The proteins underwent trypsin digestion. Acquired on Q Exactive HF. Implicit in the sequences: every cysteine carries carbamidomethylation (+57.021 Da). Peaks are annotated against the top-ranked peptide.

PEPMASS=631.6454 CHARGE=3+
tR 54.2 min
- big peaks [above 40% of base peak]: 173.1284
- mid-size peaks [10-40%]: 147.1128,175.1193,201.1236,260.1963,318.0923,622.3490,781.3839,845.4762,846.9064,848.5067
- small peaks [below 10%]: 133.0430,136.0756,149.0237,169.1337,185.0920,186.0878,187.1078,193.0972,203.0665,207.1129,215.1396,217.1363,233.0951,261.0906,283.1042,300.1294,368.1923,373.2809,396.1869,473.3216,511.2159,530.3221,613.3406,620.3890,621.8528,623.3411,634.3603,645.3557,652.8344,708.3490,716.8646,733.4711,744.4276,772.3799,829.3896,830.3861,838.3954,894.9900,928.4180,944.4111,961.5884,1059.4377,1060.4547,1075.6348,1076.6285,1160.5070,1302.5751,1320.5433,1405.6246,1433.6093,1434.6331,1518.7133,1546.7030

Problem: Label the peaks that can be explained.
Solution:
  147.1128 y1
  260.1963 y2
  373.2809 y3
  634.3603 y5
  652.8344 y11++
  716.8646 y12++
  781.3839 y13++
  846.9064 y14++
  201.1236 b2
  708.3490 y12-NH3++
  772.3799 y13-H2O++
  838.3954 y14-NH3++
  173.1284 a2
  186.0878 int(QG)
  233.0951 int(ME-CO)
  261.0906 int(ME)
  133.0430 immonium C(cam)

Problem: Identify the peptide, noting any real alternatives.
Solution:
- SLMEQGLRDNDTCLLK (very high)

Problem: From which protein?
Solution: Kindlin-2 N-terminal domain-containing protein (DPMN_096116, A0A9D4LAJ9), residues 286 to 301.

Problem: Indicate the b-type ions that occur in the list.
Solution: b2.

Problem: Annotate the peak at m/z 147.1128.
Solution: The m/z 147.1128 peak is y1, meaning the last residue (K), charge 1+.